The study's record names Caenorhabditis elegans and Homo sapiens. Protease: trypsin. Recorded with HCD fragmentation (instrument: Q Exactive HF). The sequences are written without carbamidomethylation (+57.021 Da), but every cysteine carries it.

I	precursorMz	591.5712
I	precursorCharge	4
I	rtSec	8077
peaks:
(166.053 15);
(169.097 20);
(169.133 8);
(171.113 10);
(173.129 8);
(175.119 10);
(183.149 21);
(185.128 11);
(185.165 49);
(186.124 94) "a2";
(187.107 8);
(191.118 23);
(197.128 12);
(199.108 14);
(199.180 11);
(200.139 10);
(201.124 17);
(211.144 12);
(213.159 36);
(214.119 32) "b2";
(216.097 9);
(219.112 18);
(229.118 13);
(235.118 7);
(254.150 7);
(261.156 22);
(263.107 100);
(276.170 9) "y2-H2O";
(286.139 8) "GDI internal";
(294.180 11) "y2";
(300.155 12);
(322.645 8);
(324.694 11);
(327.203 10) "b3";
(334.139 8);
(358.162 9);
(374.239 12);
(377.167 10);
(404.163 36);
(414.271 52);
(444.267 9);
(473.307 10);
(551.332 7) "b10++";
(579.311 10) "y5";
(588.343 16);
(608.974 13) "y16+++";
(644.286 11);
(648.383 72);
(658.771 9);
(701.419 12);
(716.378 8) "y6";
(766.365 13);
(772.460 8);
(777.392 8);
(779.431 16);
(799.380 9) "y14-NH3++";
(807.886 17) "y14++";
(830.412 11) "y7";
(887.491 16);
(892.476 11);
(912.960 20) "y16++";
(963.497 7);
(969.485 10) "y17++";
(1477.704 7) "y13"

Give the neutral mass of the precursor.
By the relation M = (m/z − 1.00728) × 4, M is 2362.256 Da.

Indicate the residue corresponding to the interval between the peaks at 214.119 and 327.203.
The match is leucine or isoleucine (L/I): gap 113.084, residue mass 113.084.

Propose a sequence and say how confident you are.
NVIVLPLHSQMTSINHGDIFK [confident, 99%]

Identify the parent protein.
Probable ATP-dependent RNA helicase spindle-E (ythc-2, Q20644, Caenorhabditis elegans), residues 676 to 696.